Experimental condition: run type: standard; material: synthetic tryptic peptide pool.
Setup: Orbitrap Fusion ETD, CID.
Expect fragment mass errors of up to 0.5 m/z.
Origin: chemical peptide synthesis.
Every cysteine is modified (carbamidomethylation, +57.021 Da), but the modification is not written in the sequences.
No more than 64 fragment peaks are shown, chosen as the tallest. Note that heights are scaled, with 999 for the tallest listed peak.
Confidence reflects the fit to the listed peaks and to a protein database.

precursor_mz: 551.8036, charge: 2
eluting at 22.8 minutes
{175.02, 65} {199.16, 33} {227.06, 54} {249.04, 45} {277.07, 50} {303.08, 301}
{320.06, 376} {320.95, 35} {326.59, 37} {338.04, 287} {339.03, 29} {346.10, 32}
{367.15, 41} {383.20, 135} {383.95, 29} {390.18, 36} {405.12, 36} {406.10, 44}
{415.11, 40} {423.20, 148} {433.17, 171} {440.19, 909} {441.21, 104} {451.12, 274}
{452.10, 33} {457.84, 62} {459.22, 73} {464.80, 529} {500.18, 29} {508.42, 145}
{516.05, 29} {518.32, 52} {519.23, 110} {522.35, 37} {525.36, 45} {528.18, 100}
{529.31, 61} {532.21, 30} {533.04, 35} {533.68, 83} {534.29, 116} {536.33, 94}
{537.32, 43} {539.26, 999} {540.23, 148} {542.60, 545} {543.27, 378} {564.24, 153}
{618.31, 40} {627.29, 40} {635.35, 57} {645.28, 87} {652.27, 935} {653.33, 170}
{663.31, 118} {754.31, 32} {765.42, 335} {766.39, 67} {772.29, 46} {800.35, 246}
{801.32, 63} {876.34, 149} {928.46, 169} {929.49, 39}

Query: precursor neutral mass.
The neutral mass is 1101.593 Da, from (m/z − 1.00728) × 2.

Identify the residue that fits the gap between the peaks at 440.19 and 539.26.
Subtraction gives 99.07, which matches the residue mass of valine (V) (99.07).

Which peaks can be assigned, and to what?
y2 +QR = 303.08 | y3 +H = 440.19 | y4 +V = 539.26 | y5 +L = 652.27 | y5^2 = 326.59 | y6 +L = 765.42 | y6^2 = 383.20 | y8^2 +SY = 508.42 | b3 +SSY = 338.04 | b4 +L = 451.12 | b5 +L = 564.24 | b6 +V = 663.31 | b7 +H = 800.35 | b3-H2O = 320.06 | b4-H2O = 433.17 | b6-H2O = 645.28 | a4 or y3-NH3 = 423.20 | y7^2 or b8^2 = 464.80 | y7 or b8 = 928.46 | p-H2O^2 = 542.60 | y3 13C = 441.21 | b4 13C = 452.10 | y4 13C = 540.23 | y5 13C = 653.33 | y6 13C = 766.39 | b7 13C = 801.32

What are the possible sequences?
SSYLLVHQR (99%)

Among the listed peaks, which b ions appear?
b3, b4, b5, b6 and b7.

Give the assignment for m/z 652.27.
The signal at m/z 652.27 is annotated y5: the last 5 residues (LVHQR), charge 1+.

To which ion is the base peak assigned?
The peak at m/z 539.26 belongs to y4, i.e. the last 4 residues (VHQR), charge 1+.